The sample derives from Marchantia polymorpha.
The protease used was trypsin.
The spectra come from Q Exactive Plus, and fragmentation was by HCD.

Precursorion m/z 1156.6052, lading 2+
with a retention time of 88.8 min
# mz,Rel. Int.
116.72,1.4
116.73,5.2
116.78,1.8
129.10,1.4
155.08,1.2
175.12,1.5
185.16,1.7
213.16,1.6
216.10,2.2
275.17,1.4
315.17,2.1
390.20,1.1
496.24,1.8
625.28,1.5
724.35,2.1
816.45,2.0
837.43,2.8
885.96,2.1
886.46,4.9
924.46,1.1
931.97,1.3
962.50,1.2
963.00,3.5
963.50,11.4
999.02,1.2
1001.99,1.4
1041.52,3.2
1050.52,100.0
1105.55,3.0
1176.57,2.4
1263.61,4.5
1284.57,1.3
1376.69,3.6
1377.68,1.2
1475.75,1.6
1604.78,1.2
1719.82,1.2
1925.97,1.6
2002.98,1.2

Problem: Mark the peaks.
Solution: y1 (175.12); y7 (816.45); y10 (1105.55); y11 (1176.57); y12 (1263.61); y13 (1376.69); y14 (1475.75); y15 (1604.78); y16 (1719.82); y19 (2002.98); y19^2 (1001.99); y20^2 (1050.52); b2 (213.16); b8 (837.43); y20-18^2 (1041.52); a2 (185.16); int. PPSVD (496.24); int. PPSVDE (625.28)

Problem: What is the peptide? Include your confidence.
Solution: IVPPSVDEVLSASSDQATEVIR (confidence 99%)

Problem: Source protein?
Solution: RNA helicase (AXG93_1615s1420, A0A176VUK2), residues 616 to 637 (other genes whose proteins hold it: 1).

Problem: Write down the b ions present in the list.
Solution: b2 and b8.